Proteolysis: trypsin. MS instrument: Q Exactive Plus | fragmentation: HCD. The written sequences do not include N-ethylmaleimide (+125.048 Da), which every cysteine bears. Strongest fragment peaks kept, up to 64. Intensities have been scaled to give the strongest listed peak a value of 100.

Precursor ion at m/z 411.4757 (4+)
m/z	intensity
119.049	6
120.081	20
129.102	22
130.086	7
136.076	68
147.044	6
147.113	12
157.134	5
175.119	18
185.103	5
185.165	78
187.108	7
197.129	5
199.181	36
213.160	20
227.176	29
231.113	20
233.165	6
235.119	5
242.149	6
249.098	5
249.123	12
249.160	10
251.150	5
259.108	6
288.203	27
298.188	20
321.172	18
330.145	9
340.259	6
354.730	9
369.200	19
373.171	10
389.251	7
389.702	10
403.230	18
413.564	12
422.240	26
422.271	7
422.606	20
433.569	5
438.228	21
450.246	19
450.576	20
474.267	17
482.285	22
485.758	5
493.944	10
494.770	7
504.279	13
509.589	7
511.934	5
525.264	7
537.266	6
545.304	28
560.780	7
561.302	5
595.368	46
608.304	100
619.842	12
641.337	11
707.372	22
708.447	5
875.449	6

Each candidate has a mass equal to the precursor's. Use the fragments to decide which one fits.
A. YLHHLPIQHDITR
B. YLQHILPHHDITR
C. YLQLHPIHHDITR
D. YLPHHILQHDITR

The answer is B. Matched fragment ions of the b and y series: 6 for A, 12 for B, 10 for C and 6 for D.

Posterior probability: 99%
Peaks accounted for:
* 136.076 = imm(Y)
* 175.119 = y1
* 249.160 = a2
* 321.172 = y5^2
* 389.251 = y3
* 389.702 = y6^2
* 413.564 = y10^3
* 438.228 = y7^2
* 493.944 = y12^3
* 494.770 = y8^2
* 504.279 = y4
* 561.302 = b9-H2O^2
* 619.842 = y10^2
* 641.337 = y5
* 875.449 = y7